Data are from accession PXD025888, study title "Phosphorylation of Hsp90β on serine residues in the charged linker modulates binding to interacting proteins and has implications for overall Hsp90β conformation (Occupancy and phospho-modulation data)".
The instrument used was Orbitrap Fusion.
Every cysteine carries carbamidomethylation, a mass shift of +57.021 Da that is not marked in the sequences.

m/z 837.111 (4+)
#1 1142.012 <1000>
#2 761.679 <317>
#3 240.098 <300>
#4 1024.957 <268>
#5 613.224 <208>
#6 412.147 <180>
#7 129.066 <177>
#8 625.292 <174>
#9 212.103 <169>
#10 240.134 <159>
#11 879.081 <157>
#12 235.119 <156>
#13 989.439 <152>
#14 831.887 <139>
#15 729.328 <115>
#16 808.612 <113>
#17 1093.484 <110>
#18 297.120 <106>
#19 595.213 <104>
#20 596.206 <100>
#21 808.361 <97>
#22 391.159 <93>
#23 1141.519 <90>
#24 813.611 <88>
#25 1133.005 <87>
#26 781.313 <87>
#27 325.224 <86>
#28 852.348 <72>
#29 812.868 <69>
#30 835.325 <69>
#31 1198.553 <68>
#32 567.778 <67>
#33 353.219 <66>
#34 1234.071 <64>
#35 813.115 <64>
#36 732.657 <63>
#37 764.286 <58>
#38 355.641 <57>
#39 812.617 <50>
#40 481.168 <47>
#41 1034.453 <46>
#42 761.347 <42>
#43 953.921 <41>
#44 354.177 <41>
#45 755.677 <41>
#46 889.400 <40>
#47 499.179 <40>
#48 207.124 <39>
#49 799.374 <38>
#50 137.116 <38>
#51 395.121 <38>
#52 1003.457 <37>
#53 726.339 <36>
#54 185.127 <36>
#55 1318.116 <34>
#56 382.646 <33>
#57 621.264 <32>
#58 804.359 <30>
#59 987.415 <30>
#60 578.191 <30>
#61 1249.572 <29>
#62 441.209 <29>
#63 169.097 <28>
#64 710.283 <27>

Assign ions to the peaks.
185.127  y1 +R[Label:13C(6)15N(4)]
567.778  y8 2+
1249.572  y9 +D
625.292  y9 2+
831.887  y13 2+
889.400  y14 2+ +D
953.921  y15 2+ +E
989.439  y16 2+ +A
1024.957  y17 2+ +A
1093.484  y18 2+ +H
729.328  y18 3+
1142.012  y19 2+ +P
761.679  y19 3+
1198.553  y20 2+ +I
799.374  y20 3+
1234.071  y21 2+ +A
1318.116  y23 2+ +PA
879.081  y23 3+
1003.457  y27 3+
1133.005  y19-H2O 2+
240.098  b2-H3PO4
297.120  b3-H3PO4
412.147  b4-H3PO4
499.179  b5-H3PO4
613.224  b6-H3PO4
781.313  b8-H3PO4
852.348  b9-H3PO4
812.617  parent-H3PO4 4+
169.097  internal PA
207.124  internal PH-CO
212.103  internal NP
235.119  internal PH
240.134  internal PAA
353.219  internal PAAI
354.177  internal NPAA
621.264  internal PHAAED
812.868  parent-H3PO4 4+ 13C
813.115  parent-H3PO4 4+ 13C2

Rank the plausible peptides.
[Acetyl]-S[Phospho]QGDSNPAAIPHAAEDIQGDDR[Label:13C(6)15N(4)]WMSQHNR[Label:13C(6)15N(4)]
Confidence in the match: near certain, 98%

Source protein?
Platelet-activating factor acetylhydrolase IB subunit alpha2 (PAFAH1B2, P68402), residues 2 to 30.

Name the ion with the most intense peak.
m/z 1142.012 is assigned as y19 2+, that is, the last 19 residues (PHAAEDIQGDDRWMSQHNR), charge 2+.

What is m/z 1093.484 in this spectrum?
The ion y18 2+ accounts for m/z 1093.484: the last 18 residues (HAAEDIQGDDRWMSQHNR), charge 2+.